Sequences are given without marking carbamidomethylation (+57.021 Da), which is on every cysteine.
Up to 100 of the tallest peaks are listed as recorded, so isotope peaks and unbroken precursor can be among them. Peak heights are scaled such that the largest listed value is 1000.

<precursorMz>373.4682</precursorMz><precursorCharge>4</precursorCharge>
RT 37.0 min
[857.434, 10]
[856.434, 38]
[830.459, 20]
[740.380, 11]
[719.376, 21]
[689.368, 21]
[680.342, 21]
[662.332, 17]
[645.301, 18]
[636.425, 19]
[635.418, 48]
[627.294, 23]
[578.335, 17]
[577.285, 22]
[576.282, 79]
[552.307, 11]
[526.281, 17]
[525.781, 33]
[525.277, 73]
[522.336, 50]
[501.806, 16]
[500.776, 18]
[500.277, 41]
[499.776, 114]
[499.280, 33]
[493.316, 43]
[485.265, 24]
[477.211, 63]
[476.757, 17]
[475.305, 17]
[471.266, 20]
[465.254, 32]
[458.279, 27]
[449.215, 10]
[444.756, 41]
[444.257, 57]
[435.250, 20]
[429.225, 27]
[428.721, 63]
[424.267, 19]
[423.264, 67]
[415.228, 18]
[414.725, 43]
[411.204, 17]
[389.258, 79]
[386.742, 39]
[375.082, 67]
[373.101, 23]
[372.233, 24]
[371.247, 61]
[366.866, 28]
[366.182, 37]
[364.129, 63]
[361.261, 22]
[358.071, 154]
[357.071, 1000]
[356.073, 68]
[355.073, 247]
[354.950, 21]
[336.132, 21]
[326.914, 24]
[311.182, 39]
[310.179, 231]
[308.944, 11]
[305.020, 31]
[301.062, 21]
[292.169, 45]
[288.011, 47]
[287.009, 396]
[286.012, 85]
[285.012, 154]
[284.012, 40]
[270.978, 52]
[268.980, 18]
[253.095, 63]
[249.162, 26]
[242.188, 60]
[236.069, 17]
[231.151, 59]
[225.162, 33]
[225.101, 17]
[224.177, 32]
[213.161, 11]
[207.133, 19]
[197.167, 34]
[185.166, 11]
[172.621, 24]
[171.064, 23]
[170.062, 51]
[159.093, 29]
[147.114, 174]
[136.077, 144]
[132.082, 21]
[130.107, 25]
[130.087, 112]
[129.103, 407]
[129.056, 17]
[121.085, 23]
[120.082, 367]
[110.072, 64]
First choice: KLFSQDHLVIYK
Estimated probability: 0.99
Could also be: -
PTMs: none
Precursor mass error: +9.6 ppm
Matched intensity: 43%
Bonds covered: 9 of 11
Protein: ADP-ribose pyrophosphatase, mitochondrial (NUDT9, Q9BW91)
Position in protein: 255-266
Fragment ions: 110.072 imm H, 120.082 imm F, 121.085 imm F+i, 129.103 y_1-18, 130.087 y_1-17, 130.107 y_1-18+i, 136.077 imm Y, 147.114 y_1, 224.177 b_2-18, 225.162 b_2-17, 242.188 b_2, 292.169 y_2-18, 310.179 y_2, 311.182 y_2+i, 361.261 a_3, 366.182 int(DHL), 371.247 b_3-18, 386.742 y_6^2, 389.258 b_3, 423.264 y_3, 424.267 y_3+i, 428.721 b_7^2, 429.225 b_7^2+i, 435.250 y_7-18^2, 444.257 y_7^2, 444.756 y_7^2+i, 458.279 b_4-18, 476.757 b_8-17^2, 485.265 b_8^2, 499.280 y_8-18^2, 499.776 y_8-17^2, 500.277 y_8-17^2+i, 500.776 y_8-17^2+2i, 522.336 y_4, 635.418 y_5, 636.425 y_5+i, 719.376 b_6, 856.434 b_7, 857.434 b_7+i

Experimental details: Sampled organism(s): Homo sapiens. Fragmentation by HCD.